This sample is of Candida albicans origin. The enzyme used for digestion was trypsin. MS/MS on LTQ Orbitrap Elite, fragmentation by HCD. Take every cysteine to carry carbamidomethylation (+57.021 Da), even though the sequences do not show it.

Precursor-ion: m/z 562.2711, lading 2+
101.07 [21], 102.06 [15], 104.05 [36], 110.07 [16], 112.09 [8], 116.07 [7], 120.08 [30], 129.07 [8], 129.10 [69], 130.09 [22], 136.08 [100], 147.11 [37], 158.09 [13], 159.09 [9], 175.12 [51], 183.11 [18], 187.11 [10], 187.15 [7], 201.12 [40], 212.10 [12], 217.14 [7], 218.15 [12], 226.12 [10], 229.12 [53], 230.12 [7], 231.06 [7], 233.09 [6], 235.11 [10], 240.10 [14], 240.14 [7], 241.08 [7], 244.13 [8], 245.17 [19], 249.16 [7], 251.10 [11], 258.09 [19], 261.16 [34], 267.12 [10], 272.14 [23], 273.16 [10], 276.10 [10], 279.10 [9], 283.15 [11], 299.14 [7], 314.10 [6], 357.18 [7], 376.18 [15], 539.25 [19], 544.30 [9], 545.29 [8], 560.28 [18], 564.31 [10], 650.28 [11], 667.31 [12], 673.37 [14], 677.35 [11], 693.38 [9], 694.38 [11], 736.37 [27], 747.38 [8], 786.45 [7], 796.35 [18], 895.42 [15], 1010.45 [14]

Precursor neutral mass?
The expression (m/z − 1.00728) × 2 evaluates to 1122.528 Da.

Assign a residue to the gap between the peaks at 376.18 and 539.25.
Taking the difference yields 163.07, in agreement with tyrosine (Y), residue mass 163.06.

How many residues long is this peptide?
Length: 9 residues.

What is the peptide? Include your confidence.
{"LDVEQYDNK": "99%"}

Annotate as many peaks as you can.
  136.08 immonium Y
  129.10 y1-H2O
  229.12 b2
  201.12 a2
  147.11 y1
  261.16 y2
  130.09 y1-NH3
  101.07 immonium Q
  539.25 y4
  796.35 y6
  376.18 y3
  102.06 immonium E
  895.42 y7
  1010.45 y8
  667.31 y5
  650.28 y5-NH3
  244.13 y2-NH3
  357.18 VEQ internal

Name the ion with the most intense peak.
Peak m/z 136.08 -> immonium Y: the immonium ion of tyrosine.